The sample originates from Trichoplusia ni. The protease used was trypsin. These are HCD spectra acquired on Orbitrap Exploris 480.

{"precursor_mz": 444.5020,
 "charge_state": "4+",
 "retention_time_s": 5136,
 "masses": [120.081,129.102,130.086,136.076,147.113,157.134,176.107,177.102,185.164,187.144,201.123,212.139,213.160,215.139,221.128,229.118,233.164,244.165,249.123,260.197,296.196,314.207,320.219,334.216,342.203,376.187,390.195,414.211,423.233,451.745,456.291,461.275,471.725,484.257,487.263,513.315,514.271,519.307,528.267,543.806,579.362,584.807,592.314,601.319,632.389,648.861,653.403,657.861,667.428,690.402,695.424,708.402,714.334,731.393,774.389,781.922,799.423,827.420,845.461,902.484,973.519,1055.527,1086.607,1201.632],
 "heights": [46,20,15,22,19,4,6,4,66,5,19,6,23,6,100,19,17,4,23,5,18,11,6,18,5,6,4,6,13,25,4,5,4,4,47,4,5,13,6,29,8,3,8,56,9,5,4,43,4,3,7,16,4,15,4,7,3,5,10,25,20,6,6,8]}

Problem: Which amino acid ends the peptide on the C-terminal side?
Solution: Residue: lysine (K).

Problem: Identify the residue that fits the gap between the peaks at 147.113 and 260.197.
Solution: The gap equals 113.084 and corresponds to leucine or isoleucine (L/I), which has a residue mass of 113.084.

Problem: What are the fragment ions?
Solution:
y(1) +K 147.113
y(2) +L 260.197
y(4) +RY 579.362
y(5) +E 708.402
y(6) +H 845.461
y(6) 2+ 423.233
y(7) +G 902.484
y(7) 2+ 451.745
y(8) +A 973.519
y(8) 2+ 487.263
y(9) +L 1086.607
y(9) 2+ 543.806
y(10) +D 1201.632
y(10) 2+ 601.319
y(11) 2+ +I 657.861
y(12) 2+ +F 731.393
y(13) 2+ +T 781.922
b(2) +VI 213.160
b(3) +T 314.207
b(4) +F 461.275
y(1)-H2O 129.102
y(1)-NH3 130.086
y(10)-H2O 2+ 592.314
y(11)-H2O 2+ 648.861
b(3)-H2O 296.196
a(2) 185.164
internal IT-CO 187.144
internal ID-CO 201.123
internal IT 215.139
internal TF-CO 221.128
internal ID 229.118
internal TF 249.123
internal IDL 342.203
internal FID 376.187
F immonium 120.081
Y immonium 136.076

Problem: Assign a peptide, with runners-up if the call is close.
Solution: VITFIDLAGHERYLK (very high, 99%)

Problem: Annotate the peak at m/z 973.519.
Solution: You are looking at y(8) at m/z 973.519, which corresponds to the last 8 residues (AGHERYLK), charge 1+.